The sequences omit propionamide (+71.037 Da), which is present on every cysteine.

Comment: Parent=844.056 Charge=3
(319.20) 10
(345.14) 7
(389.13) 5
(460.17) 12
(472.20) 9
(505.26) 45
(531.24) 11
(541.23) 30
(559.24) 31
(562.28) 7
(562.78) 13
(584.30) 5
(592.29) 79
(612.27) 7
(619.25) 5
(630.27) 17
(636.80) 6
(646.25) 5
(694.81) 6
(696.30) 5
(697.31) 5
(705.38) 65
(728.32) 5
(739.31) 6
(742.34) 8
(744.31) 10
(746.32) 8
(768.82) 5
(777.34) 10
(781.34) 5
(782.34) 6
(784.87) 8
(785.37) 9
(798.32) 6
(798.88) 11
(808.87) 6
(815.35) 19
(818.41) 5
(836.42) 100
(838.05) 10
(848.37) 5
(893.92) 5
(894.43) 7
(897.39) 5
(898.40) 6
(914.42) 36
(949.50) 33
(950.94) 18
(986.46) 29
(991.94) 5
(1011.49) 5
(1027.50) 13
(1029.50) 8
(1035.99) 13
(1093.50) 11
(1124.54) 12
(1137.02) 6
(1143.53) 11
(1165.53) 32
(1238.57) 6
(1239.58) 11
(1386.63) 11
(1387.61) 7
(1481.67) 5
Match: AEGSDVANAVLDGADCIMLSGETAK with a sodium ion in place of a proton (+21.982 Da); the site is not settled - 0.90
Protein match: Pyruvate kinase PKM (PKM, P14618)
Residues: 343-367
Organism: Homo sapiens
Peak assignments: y3 = 319.20, b4 = 345.14, int(EGSD) = 389.13, b5 = 460.17, y5 = 505.26, a6 = 531.24, b6-H2O = 541.23, b6 = 559.24, y10^2 = 562.28, y6 = 592.29, b7-H2O = 612.27, b7 = 630.27, y13^2 = 694.81, y7 = 705.38, b8 = 744.31, b9-NH3 = 798.32, y15^2 = 808.87, b9 = 815.35, y8-H2O = 818.41, y8 = 836.42, p-H2O^3 = 838.05, y17^2 = 893.92, y17^2 iso1 = 894.43, b10-NH3 = 897.39, b10 = 914.42, y9 = 949.50, y18^2 = 950.94, y19^2 = 986.46, b11 = 1027.50, y20^2 = 1035.99, y21^2 = 1093.50, y22^2 = 1137.02, y23^2 = 1165.53

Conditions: The sample was prepared from Homo sapiens. Experimental condition: material: cerebral cortex; clinical group: chronic traumatic encephalopathy; extract: sarkosyl-insoluble fraction. Protease used: trypsin. The mass spectrometer was timsTOF Pro.